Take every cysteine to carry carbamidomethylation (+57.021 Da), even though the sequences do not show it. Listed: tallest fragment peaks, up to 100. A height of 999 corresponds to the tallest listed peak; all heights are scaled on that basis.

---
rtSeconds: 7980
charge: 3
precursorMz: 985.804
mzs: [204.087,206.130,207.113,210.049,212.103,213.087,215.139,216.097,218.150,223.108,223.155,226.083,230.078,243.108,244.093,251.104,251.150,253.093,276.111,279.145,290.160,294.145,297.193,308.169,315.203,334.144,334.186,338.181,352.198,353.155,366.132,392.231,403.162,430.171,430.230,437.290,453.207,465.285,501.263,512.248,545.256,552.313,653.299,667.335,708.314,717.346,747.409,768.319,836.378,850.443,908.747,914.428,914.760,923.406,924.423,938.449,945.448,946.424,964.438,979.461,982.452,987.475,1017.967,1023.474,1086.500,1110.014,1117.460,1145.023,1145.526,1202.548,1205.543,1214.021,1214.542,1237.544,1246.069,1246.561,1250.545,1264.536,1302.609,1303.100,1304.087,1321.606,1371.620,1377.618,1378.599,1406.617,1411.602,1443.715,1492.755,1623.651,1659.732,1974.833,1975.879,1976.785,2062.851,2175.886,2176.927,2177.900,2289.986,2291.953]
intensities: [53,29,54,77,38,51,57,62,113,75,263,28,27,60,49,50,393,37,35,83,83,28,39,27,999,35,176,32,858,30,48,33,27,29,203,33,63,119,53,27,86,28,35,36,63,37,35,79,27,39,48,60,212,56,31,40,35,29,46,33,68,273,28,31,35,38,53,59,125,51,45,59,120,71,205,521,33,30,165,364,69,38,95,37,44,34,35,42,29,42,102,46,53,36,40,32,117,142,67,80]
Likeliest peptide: TIHLSDAEDVRPMLQYYSQYDDPAK
How sure: 98%
PTMs: none
Chemical formula: C130H195N33O44S
Calculated monoisotopic mass: 2954.3756 Da
Share of listed intensity explained: 65%
Bonds covered: 14 of 24
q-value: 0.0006
Protein match: Mitochondrial import inner membrane translocase subunit TIM50 (scpl-4, Q22647)
Position in protein: 386-410
Taxon: Caenorhabditis elegans
Observed mass: 2954.390 Da
Order not shown by the fragments: T1-I2, A7-D9, V10-L14, Q15-Y17, A24-K25
What each peak is: 213.087 (int(DP)), 215.139 (b2), 216.097 (int(SQ)), 218.150 (y2), 223.108 (int(YS-CO)), 223.155 (int(IH-CO)), 251.104 (int(YS)), 251.150 (int(IH)), 297.193 (y3-H2O), 315.203 (y3), 334.186 (b3-H2O), 338.181 (int(HLS)), 352.198 (b3), 430.230 (y4), 437.290 (a4), 453.207 (y8-H2O^2+), 465.285 (b4), 545.256 (y5), 552.313 (b5), 667.335 (b6), 708.314 (y6), 836.378 (y7), 914.428 (y23^3+), 923.406 (y8), 964.438 (b9-H2O), 982.452 (b9), 987.475 (y16^2+), 1145.023 (y19^2+), 1145.526 (y19^2+ 13C), 1202.548 (y20^2+), 1237.544 (y21-NH3^2+), 1246.069 (y21^2+), 1246.561 (y21^2+ 13C), 1302.609 (y22^2+), 1303.100 (y22^2+ 13C), 1377.618 (y11)

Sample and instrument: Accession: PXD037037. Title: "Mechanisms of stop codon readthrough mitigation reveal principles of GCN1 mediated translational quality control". The study's record names Caenorhabditis elegans and Homo sapiens. Peptides were generated by digestion with trypsin. Instrument: Q Exactive HF (fragmentation by HCD).